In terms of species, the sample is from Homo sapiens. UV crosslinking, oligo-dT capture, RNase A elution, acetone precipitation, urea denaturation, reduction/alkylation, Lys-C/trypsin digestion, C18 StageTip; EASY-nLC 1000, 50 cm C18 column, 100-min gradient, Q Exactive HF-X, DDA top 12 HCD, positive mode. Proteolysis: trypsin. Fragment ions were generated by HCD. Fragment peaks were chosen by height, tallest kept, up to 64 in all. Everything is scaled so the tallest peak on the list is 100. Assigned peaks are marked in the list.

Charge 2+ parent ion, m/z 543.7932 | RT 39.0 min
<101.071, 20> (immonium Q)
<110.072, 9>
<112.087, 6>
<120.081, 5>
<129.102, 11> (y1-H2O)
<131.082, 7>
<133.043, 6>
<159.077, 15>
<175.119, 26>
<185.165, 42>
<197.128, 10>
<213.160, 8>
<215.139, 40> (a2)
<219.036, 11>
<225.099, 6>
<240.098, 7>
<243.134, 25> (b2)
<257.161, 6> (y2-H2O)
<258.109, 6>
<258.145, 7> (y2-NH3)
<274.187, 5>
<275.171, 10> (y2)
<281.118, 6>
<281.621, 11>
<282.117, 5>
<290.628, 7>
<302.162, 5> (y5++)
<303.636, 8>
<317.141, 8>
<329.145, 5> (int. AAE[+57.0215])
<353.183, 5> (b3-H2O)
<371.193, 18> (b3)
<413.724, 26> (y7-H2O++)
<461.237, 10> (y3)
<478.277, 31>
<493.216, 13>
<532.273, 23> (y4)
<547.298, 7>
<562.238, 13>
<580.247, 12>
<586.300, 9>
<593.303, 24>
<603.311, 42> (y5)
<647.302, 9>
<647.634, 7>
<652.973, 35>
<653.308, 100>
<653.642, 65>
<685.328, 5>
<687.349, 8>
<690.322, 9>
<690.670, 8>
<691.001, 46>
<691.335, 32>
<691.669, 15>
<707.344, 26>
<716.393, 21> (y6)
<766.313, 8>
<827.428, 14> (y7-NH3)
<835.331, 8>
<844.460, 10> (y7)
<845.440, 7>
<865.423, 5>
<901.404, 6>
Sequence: LEQIAAE[+57.0215]QK [0.90]
Modifications: carbamidomethylation on E7
Theoretical neutral mass: 1085.5717 Da
Backbone bonds with an ion: 6 of 8
Precursor neutral mass: 1085.572 Da